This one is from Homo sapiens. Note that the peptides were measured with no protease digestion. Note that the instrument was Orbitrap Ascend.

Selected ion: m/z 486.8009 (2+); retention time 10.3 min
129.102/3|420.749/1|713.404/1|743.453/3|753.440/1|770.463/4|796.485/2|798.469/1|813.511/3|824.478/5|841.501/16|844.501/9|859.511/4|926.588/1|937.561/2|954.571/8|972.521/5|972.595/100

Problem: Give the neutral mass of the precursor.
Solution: 971.587 Da, obtained as 2 × (m/z − 1.00728).

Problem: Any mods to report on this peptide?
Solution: Negative.

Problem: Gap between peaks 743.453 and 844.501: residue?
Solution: The observed gap, 101.048, agrees with the residue mass of threonine (T), 101.048.

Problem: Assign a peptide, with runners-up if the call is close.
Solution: KTKRGQAAL
Match probability: 0.99

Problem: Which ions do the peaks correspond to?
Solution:
743.453	y7
844.501	y8 +T
770.463	b7
841.501	b8 +A
753.440	b7-NH3
824.478	b8-NH3
813.511	a8
972.595	precursor

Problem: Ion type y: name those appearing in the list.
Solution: y7 and y8.

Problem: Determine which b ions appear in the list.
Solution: b7 and b8.